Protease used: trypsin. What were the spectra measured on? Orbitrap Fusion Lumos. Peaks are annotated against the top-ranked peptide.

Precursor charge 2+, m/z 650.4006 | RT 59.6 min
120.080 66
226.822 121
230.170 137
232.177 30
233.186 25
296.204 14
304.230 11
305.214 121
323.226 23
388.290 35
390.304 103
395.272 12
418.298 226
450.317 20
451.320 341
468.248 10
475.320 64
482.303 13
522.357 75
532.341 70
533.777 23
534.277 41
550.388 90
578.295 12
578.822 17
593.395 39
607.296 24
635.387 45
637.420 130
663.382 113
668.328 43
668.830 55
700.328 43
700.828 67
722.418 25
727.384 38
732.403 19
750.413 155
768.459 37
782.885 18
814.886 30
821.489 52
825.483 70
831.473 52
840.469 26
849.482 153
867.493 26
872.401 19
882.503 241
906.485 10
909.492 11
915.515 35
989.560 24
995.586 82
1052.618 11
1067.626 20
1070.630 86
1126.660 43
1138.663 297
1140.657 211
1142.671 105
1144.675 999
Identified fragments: 451.320 y1 +K(+304.21) | 550.388 y2 +V | 637.420 y3 +S | 768.459 y4 +M | 825.483 y5 +G | 882.503 y6 +G | 418.298 b1 +(+304.21)-L | 475.320 b2 +G | 532.341 b3 +G | 663.382 b4 +M | 750.413 b5 +S | 849.482 b6 +V | 732.403 b5-H2O | 831.473 b6-H2O | 390.304 a1 | 635.387 a4 | 722.418 a5 | 821.489 a6 | 305.214 intact tag
Leading candidate: (+304.21)-LGGMSVK(+304.21) (0.99)
Modifications: a TMTpro tag on the N-terminus and a TMTpro tag on K7
Error: -0.8 ppm
Share of listed intensity explained: 41%
Backbone bonds with an ion: 6 of 6
Residues the ladder does not order: none